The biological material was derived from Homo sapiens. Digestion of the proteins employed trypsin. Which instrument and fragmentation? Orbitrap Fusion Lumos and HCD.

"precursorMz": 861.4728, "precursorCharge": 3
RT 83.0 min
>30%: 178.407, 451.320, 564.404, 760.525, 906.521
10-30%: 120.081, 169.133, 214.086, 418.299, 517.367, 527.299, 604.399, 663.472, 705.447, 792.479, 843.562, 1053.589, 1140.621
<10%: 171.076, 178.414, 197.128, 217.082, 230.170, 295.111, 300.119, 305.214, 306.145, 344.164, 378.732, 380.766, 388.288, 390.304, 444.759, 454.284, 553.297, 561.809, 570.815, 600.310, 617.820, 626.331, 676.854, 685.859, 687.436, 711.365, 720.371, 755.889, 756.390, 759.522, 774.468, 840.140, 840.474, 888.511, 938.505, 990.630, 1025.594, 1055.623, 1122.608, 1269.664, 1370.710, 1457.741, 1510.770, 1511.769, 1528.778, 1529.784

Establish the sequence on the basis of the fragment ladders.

The precursor appears at m/z 861.4728 with charge 3+; its neutral mass is 2581.397 Da.

The y-ion series, read from the C-terminus, with a start of 19.018 (water plus a proton):
y1 451.320: +432.302 = K(+304.21)
y2 564.404: +113.084 = L/I
y3 663.472: +99.068 = V
y4 760.525: +97.053 = P
MH+ exceeds the last y ion by 1821.88, corresponding to a stretch that the mass alone does not identify

b series, read from the N-terminus, starting from a proton (1.007):
b1 418.299: +417.292 = L/I with the terminal +304.21
b2 517.367: +99.068 = V
b3 604.399: +87.032 = S
b4 705.447: +101.048 = T
b5 792.479: +87.032 = S
b6 906.521: +114.042 = N
b7 1053.589: +147.068 = F
b8 1140.621: +87.032 = S
b9 1269.664: +129.043 = E
b10 1370.710: +101.046 = T
b11 1457.741: +87.031 = S
b12 1528.778: +71.037 = A

The complement of y 760.525 lies 294.11 from b 1528.778: a mass that would fit F + M(+15.99), or M + Y

Sequence with mass gaps: (+304.21)-LVSTSNFSETSA<gap 294.11>PVLK(+304.21). Leu and Ile weigh the same, so both are written L.

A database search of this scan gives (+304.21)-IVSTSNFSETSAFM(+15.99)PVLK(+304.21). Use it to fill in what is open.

294.11: FM(+15.99), 294.104 by calculation
Peptide mass: 2581.396 Da (calculated).

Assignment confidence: 0.99
Annotation:
120.081	immonium F
169.133	internal PV-CO
197.128	internal PV
217.082	internal SE
295.111	internal FM(+15.99)
305.214	tag ion
306.145	internal SAF
344.164	internal M(+15.99)PV
380.766	y4++
390.304	a1
418.299	b1
451.320	y1
454.284	y5++
517.367	b2
564.404	y2
604.399	b3
663.472	y3
687.436	b4-H2O
705.447	b4
760.525	y4
774.468	b5-H2O
792.479	b5
840.140	prec-CH4SO+++
840.474	prec-CH4SO+++ iso1
843.562	y5-CH4SO
888.511	b6-H2O
906.521	b6
990.630	y6-CH4SO
1025.594	a7
1053.589	b7
1122.608	b8-H2O
1140.621	b8
1269.664	b9
1370.710	b10
1457.741	b11
1510.770	b12-H2O
1511.769	b12-H2O iso1
1528.778	b12
1529.784	b12 iso1